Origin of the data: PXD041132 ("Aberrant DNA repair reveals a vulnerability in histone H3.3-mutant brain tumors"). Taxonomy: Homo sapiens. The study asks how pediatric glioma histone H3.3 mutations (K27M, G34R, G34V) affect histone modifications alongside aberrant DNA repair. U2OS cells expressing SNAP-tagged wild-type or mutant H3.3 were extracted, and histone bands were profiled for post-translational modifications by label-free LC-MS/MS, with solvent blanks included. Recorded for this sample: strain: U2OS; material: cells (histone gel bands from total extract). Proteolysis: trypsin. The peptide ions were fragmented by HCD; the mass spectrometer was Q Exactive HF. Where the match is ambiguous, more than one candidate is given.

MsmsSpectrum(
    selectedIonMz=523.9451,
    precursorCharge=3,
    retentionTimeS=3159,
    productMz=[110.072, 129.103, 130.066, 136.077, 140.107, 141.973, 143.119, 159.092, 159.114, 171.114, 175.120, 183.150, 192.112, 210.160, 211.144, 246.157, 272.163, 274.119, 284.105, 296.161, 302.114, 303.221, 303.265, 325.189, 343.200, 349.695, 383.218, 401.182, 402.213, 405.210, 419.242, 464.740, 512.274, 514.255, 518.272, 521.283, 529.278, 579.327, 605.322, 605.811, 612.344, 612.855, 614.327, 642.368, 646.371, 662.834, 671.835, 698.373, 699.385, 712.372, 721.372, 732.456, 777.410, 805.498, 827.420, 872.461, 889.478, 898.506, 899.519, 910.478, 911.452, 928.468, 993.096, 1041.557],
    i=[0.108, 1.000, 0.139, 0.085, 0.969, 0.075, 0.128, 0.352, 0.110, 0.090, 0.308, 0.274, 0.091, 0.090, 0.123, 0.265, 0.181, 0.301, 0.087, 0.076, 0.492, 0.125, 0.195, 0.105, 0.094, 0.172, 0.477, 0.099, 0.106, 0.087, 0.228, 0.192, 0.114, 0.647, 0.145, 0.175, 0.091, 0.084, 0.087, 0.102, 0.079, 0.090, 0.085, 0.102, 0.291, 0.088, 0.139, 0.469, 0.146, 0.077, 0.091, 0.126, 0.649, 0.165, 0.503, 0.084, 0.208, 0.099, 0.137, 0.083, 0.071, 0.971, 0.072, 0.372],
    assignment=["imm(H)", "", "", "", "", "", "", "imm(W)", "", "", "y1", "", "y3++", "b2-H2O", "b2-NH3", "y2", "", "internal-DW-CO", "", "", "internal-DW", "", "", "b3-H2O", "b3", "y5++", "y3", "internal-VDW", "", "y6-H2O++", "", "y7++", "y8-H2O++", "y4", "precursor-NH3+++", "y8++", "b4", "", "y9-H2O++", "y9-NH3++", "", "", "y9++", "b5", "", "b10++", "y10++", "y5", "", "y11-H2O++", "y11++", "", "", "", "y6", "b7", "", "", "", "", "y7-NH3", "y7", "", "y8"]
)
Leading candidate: KVDWLTEK[+56.0262]MHAR - 0.90
Elemental formula: C70H112N20O19S | Calculated mass: 1568.8133 Da | Cleavages seen: 11 of 11 | Measured neutral mass: 1568.813 Da | Stretches of unproven order: none